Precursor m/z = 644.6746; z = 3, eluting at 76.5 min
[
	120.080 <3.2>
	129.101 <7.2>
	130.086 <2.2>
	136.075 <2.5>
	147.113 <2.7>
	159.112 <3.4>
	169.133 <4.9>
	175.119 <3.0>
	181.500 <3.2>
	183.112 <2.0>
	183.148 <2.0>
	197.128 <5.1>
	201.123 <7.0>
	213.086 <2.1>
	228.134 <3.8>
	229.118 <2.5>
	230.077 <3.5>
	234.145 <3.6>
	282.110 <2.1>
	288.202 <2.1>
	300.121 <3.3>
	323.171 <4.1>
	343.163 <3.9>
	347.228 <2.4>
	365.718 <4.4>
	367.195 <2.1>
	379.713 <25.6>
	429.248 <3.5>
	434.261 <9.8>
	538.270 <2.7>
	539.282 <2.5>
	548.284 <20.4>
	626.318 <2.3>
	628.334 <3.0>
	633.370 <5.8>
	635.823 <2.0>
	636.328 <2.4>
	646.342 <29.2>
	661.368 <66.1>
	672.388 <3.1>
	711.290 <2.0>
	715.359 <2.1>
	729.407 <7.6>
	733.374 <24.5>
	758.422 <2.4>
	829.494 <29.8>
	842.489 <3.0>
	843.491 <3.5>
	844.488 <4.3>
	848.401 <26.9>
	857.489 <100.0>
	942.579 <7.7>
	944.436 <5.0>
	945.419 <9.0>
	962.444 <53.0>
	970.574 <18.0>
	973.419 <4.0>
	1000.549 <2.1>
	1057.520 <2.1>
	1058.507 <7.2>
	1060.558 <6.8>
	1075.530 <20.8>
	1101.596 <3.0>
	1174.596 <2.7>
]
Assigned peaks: 129.101 y1-H2O, 130.086 y1-NH3, 136.075 Imm-Y, 147.113 y1, 169.133 PV-CO internal, 183.112 SL-H2O internal, 197.128 PV internal, 201.123 SL internal, 213.086 PD internal, 228.134 IN internal, 229.118 VE internal, 230.077 ND internal, 234.145 y2, 282.110 DSP-H2O internal, 300.121 DSP internal, 343.163 IND internal, 347.228 y3, 379.713 b6^2, 429.248 b7^2, 434.261 y4, 538.270 y10^2, 539.282 PVIND internal, 548.284 b4, 626.318 PVINDS internal, 628.334 y6-H2O, 633.370 a5, 636.328 y12^2, 646.342 y6, 661.368 b5, 715.359 y7-H2O, 733.374 y7, 758.422 b6, 829.494 a7, 848.401 y8, 857.489 b7, 942.579 a8, 944.436 y9-H2O, 945.419 y9-NH3, 962.444 y9, 970.574 b8, 1057.520 y10-H2O, 1058.507 y10-NH3, 1075.530 y10, 1174.596 y11
Call: YRVEIPVINDSPDSLSK
P(correct): 0.99
Other contenders: none
Chemical formula: C85H138N22O29; Calculated mass: 1931.0000 Da; Error: +1.0 ppm; Explained intensity: 89%; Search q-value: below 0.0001

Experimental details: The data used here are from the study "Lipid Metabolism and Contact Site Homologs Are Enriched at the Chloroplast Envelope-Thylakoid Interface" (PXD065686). The origin of the sample is Lathyrus oleraceus. Sample conditions: material: chloroplast membrane fraction; extract: sucrose gradient membrane fraction, in-gel tryptic digest. Protease used: trypsin. These spectra were measured on Orbitrap Eclipse.